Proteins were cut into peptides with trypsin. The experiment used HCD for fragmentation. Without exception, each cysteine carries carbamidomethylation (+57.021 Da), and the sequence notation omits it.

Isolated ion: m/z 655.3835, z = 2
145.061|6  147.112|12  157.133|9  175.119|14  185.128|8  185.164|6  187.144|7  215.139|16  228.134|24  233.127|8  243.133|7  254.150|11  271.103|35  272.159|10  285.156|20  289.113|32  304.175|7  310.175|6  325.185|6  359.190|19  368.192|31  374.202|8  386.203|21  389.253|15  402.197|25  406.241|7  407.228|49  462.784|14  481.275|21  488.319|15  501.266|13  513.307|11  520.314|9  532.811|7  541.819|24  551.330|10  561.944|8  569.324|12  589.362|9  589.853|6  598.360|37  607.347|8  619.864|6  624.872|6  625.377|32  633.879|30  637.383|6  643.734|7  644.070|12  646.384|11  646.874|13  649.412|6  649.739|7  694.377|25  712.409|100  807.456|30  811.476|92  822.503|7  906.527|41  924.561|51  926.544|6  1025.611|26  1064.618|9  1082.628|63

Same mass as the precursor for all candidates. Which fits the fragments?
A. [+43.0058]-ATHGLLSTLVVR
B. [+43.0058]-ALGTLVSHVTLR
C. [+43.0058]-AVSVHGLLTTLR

B.

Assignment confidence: 99%
What each peak is:
ion	m/z
y1	175.119
TL-28 internal	187.144
TL internal	215.139
b2	228.134
LGT-18 internal	254.150
LGT internal	272.159
b3	285.156
b4-18	368.192
b4	386.203
y3	389.253
y7^2	406.241
y8^2	462.784
b5-18	481.275
y4	488.319
y9^2	513.307
y10-18^2	532.811
y10^2	541.819
y11-17^2	589.853
b6	598.360
y5	625.377
precursor-17^2	646.874
y6	712.409
y7	811.476
y8	924.561
y9	1025.611
y10-18	1064.618
y10	1082.628